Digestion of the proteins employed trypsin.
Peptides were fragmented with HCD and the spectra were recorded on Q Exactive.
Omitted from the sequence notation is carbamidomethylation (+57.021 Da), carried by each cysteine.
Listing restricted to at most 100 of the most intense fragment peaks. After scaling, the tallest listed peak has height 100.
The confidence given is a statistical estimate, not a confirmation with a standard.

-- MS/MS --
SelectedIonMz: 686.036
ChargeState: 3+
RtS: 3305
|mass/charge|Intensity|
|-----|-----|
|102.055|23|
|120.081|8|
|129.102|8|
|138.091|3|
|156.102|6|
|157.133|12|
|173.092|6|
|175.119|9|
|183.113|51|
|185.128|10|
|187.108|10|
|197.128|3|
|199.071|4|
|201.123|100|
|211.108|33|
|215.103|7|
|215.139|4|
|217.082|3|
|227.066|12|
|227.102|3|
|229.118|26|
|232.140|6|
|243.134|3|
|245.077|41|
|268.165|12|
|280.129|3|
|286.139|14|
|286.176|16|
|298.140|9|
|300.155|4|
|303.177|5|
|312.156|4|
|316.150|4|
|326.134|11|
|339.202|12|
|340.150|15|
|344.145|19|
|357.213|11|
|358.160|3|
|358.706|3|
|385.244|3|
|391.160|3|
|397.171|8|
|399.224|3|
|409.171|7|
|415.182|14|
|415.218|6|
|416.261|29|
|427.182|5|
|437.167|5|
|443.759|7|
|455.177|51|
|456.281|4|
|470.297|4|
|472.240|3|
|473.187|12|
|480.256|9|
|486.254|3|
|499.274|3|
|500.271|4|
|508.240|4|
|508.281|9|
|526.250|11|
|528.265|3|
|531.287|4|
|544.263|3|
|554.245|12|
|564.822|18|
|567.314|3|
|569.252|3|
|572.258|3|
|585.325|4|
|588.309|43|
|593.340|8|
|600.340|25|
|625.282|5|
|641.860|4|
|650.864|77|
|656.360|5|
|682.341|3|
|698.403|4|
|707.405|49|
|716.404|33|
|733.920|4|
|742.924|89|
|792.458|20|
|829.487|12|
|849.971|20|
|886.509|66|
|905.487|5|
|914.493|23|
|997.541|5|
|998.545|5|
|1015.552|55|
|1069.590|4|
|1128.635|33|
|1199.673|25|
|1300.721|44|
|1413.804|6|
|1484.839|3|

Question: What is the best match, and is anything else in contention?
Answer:
  EVEN(deam)VAITALEGLKGDLAGR (firm, 99%)

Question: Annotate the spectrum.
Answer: a2 at 201.123, y15++ at 742.924, y13++ at 650.864, y9 at 886.509, y10 at 1015.552, b4-H2O at 455.177, y14++ at 707.405, y13 at 1300.721, y6 at 588.309, int. EN(deam) at 245.077, b2-H2O at 211.108, y7 at 716.404, y11 at 1128.635, y4 at 416.261, b2 at 229.118, y12++ at 600.340, y12 at 1199.673, a1 at 102.055, y18++ at 914.493, y16++ at 792.458, y17++ at 849.971, int. VEN(deam) at 344.145, y11++ at 564.822, int. AIT at 286.176, b3-H2O at 340.150, int. N(deam)VA at 286.139, int. EN(deam)VA at 415.182, int. AIT-H2O at 268.165, b4 at 473.187, b5-H2O at 554.245, int. AI-CO at 157.133, y8 at 829.487, int. EN(deam)-H2O at 227.066, int. VEN(deam)-H2O at 326.134, int. AITA at 357.213, int. AI at 185.128, int. N(deam)V-CO at 187.108, y10++ at 508.281, y1 at 175.119, y9++ at 443.759, int. N(deam)V at 215.103, y14 at 1413.804, int. TA at 173.092, int. TALE at 415.218, y2 at 232.140, y3 at 303.177, y18-H2O++ at 905.487, y10-H2O iso1 at 998.545, y10-H2O at 997.541, b6-H2O at 625.282, int. IT at 215.139, y5 at 531.287, y15-H2O++ at 733.920, y13-H2O++ at 641.860, int. LEG at 300.155, a5 at 544.263, int. LE at 243.134, int. IT-H2O at 197.128, int. VAIT at 385.244, int. N(deam)VAI at 399.224, y10-H2O++ at 499.274, int. EN(deam)-CO at 217.082, y15 at 1484.839, b3 at 358.160, b5 at 572.258, y7++ at 358.706

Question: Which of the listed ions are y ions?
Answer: y1, y2, y3, y4, y5, y6, y7, y8, y9, y10, y11, y12, y13, y14, y15, y16, y17 and y18.

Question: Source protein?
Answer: Creatine kinase S-type, mitochondrial (CKMT2, P17540), residues 187 to 206.

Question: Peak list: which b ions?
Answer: b2, b3, b4 and b5.

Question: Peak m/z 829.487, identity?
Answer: The peak at m/z 829.487 is y8: the last 8 residues (LKGDLAGR), charge 1+.